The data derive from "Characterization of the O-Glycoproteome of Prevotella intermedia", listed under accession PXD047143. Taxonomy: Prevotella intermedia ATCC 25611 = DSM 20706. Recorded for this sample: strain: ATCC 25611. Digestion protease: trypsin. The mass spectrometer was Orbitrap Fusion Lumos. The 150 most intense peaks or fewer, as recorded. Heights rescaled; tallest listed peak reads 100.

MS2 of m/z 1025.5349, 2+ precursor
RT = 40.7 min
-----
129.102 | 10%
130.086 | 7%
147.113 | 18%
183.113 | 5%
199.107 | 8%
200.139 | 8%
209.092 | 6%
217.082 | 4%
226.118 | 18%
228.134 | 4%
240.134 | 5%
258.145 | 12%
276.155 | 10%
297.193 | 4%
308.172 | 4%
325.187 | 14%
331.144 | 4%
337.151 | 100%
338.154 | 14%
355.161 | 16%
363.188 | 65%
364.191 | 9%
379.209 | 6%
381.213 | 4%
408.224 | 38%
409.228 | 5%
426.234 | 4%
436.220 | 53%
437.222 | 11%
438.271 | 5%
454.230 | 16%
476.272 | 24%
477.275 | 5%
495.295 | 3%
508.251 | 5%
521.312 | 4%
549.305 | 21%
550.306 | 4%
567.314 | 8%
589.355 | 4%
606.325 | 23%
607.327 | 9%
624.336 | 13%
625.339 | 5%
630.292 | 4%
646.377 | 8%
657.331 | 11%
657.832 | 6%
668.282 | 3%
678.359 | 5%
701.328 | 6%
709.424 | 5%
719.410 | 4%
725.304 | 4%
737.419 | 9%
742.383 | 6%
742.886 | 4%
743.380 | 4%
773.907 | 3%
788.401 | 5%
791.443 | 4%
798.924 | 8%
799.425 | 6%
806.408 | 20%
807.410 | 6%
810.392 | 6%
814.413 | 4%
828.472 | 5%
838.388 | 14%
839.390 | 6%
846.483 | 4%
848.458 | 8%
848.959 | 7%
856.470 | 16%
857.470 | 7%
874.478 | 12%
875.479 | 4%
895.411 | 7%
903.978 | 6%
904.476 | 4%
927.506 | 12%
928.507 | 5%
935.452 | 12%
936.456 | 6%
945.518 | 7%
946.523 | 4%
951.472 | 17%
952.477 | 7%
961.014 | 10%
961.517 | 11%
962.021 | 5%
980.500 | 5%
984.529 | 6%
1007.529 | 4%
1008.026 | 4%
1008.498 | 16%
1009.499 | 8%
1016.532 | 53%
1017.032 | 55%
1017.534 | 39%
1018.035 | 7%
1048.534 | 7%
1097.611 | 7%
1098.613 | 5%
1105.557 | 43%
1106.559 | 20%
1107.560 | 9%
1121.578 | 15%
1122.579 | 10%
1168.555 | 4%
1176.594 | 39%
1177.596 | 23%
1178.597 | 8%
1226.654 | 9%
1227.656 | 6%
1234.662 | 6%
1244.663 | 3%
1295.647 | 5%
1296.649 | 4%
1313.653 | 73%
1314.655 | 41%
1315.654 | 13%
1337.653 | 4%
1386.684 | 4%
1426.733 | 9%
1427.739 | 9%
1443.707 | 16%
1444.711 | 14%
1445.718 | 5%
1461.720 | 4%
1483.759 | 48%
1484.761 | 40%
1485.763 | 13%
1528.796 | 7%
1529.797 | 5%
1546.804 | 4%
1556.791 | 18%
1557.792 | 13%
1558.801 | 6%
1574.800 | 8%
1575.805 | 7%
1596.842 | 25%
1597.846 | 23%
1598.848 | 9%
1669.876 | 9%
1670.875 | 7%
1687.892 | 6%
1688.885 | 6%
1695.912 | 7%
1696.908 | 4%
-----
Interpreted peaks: 337.151 b3-H2O, 1313.653 y12, 363.188 y3, 1017.032 parent-H2O++ iso1, 1016.532 parent-H2O++, 436.220 b4-H2O, 1483.759 y14, 1105.557 y10, 1314.655 y12 iso1, 1484.761 y14 iso1, 1017.534 parent-H2O++ iso2, 1176.594 y11, 1596.842 y15, 476.272 y4, 606.325 b6-H2O, 1177.596 y11 iso1, 1597.846 y15 iso1, 549.305 b5-H2O, 806.408 y7, 1106.559 y10 iso1, 226.118 int. PQ, 1556.791 b15-H2O, 147.113 y1, 1443.707 b14-H2O, 355.161 b3, 856.470 b8-H2O, 454.230 b4, 325.187 int. PQV, 338.154 b3-H2O iso1, 1444.711 b14-H2O iso1, 1315.654 y12 iso2, 1485.763 y14 iso2, 624.336 b6, 1557.792 b15-H2O iso1, 874.478 b8, 935.452 y8, 927.506 b9-H2O, 258.145 y2-H2O, 657.331 y12++, 961.517 y18++ iso1, 437.222 b4-H2O iso1, 276.155 y2, 961.014 y18++, 129.102 y1-H2O, 364.191 y3 iso1, 1427.739 y13 iso1, 1107.560 y10 iso2, 737.419 b7, 1426.733 y13, 1598.848 y15 iso2, 1226.654 b12-H2O, 607.327 b6-H2O iso1, 1669.876 b16-H2O, 646.377 y6, 200.139 int. QV-CO, 798.924 y15++, 199.107 a2, 567.314 b5, 1574.800 b15, 848.458 y16++, 1178.597 y11 iso2, 1048.534 y9, 1670.875 b16-H2O iso1, 130.086 y1-NH3, 857.470 b8-H2O iso1, 945.518 b9, 848.959 y16++ iso1, 1018.035 parent-H2O++ iso3, 1575.805 b15 iso1, 1695.912 y16, 1097.611 b11-H2O, 379.209 int. GIHA, 209.092 b2-H2O, 1558.801 b15-H2O iso2, 1687.892 b16, 1688.885 b16 iso1, 657.832 y12++ iso1, 807.410 y7 iso1, 984.529 b10-H2O, 1227.656 b12-H2O iso1, 799.425 y15++ iso1, 903.978 y17-NH3++, 742.383 y14++, 936.456 y8 iso1, 438.271 int. PQVL, 1445.718 b14-H2O iso2, 962.021 y18++ iso2, 709.424 a7, 928.507 b9-H2O iso1, 477.275 y4 iso1, 788.401 y7-H2O, 1098.613 b11-H2O iso1, 1295.647 y12-H2O, 625.339 b6 iso1, 550.306 b5-H2O iso1, 946.523 b9 iso1, 742.886 y14++ iso1, 1696.908 y16 iso1, 875.479 b8 iso1, 1546.804 a15, 308.172 int. GIH, 904.476 y17-NH3++ iso1, 1461.720 b14, 331.144 int. C[+57.0215]GL, 719.410 b7-H2O, 426.234 a4, 228.134 int. QV, 1386.684 b13-H2O, 589.355 y5, 1296.649 y12-H2O iso1, 846.483 a8, 217.082 int. SE, 1244.663 b12, 495.295 int. PQVLG
Best match: EPQVLGIHAGLEC[+57.0215]GLISEK
ID confidence: 99%
Mods: carbamidomethylation on C13
Mass error: -0.6 ppm
Stretches of unproven order: P2-Q3